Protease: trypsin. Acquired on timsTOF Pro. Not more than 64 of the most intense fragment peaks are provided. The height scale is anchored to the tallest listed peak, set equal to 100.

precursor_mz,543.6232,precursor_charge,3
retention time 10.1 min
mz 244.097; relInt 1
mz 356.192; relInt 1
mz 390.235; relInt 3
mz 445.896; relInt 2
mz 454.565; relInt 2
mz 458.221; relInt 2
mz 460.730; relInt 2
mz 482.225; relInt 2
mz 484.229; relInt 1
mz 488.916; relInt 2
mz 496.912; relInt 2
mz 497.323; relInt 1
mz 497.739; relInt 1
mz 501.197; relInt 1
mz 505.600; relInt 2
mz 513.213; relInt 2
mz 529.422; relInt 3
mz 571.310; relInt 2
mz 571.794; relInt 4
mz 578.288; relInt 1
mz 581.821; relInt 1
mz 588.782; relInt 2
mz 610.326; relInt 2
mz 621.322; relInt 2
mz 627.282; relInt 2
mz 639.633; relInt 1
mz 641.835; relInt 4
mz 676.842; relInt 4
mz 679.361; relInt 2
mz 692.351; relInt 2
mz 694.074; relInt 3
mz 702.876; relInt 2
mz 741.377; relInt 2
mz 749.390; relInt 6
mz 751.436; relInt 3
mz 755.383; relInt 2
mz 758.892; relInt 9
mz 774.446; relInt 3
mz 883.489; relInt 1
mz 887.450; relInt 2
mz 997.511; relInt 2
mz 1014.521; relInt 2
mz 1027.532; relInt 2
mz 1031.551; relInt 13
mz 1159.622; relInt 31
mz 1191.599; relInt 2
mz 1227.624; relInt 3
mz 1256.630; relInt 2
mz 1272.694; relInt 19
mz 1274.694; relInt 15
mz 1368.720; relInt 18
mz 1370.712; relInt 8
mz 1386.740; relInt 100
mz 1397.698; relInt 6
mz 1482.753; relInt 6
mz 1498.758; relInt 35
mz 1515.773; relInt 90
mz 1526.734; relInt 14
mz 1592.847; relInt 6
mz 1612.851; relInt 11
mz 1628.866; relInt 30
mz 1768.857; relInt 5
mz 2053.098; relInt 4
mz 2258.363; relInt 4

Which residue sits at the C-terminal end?
K, that is, lysine.

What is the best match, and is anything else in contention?
IENLQEQLRDKDK
Conf.: secure

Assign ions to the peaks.
390.235 y(3)
774.446 y(6)
1031.551 y(8)
1159.622 y(9)
1272.694 y(10)
1386.740 y(11)
1515.773 y(12)
1482.753 b(12)
1014.521 y(8)-NH3
571.310 y(9)-H2O^2+
571.794 y(9)-NH3^2+
1368.720 y(11)-H2O
1498.758 y(12)-NH3
749.390 y(12)-H2O^2+
1628.866 precursor
356.192 internal-NLQ